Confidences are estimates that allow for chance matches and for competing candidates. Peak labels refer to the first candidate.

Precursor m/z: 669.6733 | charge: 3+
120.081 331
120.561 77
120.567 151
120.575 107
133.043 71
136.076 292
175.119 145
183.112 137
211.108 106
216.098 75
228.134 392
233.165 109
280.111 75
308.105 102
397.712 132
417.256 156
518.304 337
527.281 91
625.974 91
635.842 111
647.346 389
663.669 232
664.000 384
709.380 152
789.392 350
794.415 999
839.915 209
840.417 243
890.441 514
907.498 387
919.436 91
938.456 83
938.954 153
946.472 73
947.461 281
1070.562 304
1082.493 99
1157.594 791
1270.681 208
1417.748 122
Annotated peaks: y1+ +R = 175.119, y3+ +GK(cam) = 417.256, y4+ +T = 518.304, y5+ +E = 647.346, y6+ +F = 794.415, y6++ = 397.712, y7+ +I = 907.498, y8+ +Y = 1070.562, y9+ +S = 1157.594, y10+ +I = 1270.681, y10++ = 635.842, y11+ +F = 1417.748, y11++ = 709.380, y12++ +C(cam) = 789.392, y13++ +T = 839.915, y14++ +T = 890.441, y15++ +N = 947.461, b2+ +IN = 228.134, y15-H2O++ = 938.456, y15-NH3++ = 938.954, b2-NH3+ = 211.108, b8-H2O+ = 919.436, b9-H2O+ = 1082.493, prec-H2O+++ = 663.669, prec-NH3+++ = 664.000, int(NT) = 216.098, int(C(cam)F-CO) = 280.111, int(C(cam)F) = 308.105, F immonium = 120.081, C(cam) immonium = 133.043, Y immonium = 136.076, y13++ M+1 = 840.417
Best match: INTTC(cam)FISYIFETGK(cam)R
Match confidence: likely
Observed mass: 2005.998 Da

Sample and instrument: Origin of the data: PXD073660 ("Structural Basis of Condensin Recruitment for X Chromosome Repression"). In terms of species, the sample is from Caenorhabditis elegans. Experimental condition: treatment: BS3 cross-linking; dose: 0.5 mM BS3; extract: in-gel trypsin digest of cross-linked bands. Enzymatic digestion was performed using trypsin. The spectra were recorded on Orbitrap Ascend.